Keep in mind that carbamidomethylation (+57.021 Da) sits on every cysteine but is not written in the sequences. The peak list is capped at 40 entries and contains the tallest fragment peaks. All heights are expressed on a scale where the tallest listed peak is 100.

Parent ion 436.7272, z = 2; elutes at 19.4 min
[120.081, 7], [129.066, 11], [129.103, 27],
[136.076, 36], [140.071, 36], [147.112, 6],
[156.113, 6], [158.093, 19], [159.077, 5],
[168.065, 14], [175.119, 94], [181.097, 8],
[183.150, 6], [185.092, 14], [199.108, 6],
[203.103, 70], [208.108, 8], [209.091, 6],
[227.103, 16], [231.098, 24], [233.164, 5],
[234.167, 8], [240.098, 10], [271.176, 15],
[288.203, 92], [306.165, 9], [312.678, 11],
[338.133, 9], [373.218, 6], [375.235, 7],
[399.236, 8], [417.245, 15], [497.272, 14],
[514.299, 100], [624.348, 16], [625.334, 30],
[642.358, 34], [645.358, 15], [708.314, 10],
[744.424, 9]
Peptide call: TEQPEIR - near certain, 99%
Modifications: none
Chemical formula: C36H61N11O14
Theoretical neutral mass: 871.4399 Da
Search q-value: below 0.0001
Source protein: Toluene tolerance protein (PMI3658, B4EXK8)
Location: 42-48
Observed mass: 871.440 Da
Assignments:
  175.119 y1
  288.203 y2
  417.245 y3
  514.299 y4
  642.358 y5
  231.098 b2
  158.093 y1-NH3
  271.176 y2-NH3
  399.236 y3-H2O
  497.272 y4-NH3
  624.348 y5-H2O
  625.334 y5-NH3
  312.678 y5-H2O^2
  203.103 a2
  199.108 internal PE-CO
  209.091 internal PE-H2O
  227.103 internal PE

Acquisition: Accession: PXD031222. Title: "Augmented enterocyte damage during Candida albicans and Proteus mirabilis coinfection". Organisms in this study: Candida albicans and Proteus mirabilis HI4320. Sample conditions: strain: HI4320; medium: KBM cell culture medium; treatment: none (unconditioned medium); time: 5 h. Proteolysis: trypsin. Which instrument? Q Exactive HF.